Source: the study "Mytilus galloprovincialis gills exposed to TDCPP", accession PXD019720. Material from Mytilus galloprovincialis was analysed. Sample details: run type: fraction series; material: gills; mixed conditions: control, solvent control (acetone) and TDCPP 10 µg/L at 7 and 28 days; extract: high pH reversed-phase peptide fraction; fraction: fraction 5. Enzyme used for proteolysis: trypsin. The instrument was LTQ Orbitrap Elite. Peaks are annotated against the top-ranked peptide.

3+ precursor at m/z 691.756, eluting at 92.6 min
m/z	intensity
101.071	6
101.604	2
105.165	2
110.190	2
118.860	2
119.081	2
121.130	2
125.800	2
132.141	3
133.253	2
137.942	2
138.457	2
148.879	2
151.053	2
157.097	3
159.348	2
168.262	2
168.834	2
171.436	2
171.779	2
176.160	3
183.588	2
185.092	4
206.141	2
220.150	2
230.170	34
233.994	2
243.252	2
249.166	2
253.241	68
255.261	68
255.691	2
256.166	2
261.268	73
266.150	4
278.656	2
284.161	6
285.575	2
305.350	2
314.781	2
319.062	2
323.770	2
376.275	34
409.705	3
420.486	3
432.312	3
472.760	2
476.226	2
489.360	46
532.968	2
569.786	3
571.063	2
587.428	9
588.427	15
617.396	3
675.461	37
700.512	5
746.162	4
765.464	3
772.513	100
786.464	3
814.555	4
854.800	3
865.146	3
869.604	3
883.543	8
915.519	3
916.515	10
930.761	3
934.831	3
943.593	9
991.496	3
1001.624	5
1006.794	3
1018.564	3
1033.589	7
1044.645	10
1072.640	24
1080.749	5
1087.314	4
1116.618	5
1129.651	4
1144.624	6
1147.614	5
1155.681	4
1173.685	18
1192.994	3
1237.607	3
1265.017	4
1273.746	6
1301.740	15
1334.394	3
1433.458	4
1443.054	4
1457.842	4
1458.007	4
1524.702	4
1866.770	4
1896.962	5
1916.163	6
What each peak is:
101.07 → imm. Q
230.17 → tag ion
266.15 → PSV-H2O internal
284.16 → PSV internal
376.28 → y1
489.36 → y2
587.43 → b1
588.43 → y3
675.46 → y4
700.51 → b2
772.51 → y5
814.56 → b3
883.54 → y6-NH3
943.59 → b4
1001.62 → y7
1044.65 → a5
1072.64 → b5
1155.68 → b6-H2O
1173.69 → b6
1273.75 → a7
1301.74 → b7
Leading candidate: [TMT6plex]-K[TMT6plex]LNEETQPSVLK[TMT6plex]
Probability correct: 99%
Chemical formula: C84[13C]12H164N19[15N]3O27 | Intensity explained: 48% | Bond coverage: 11 of 11 | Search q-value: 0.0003 | Observed mass: 2072.246 Da | Order not shown by the fragments: none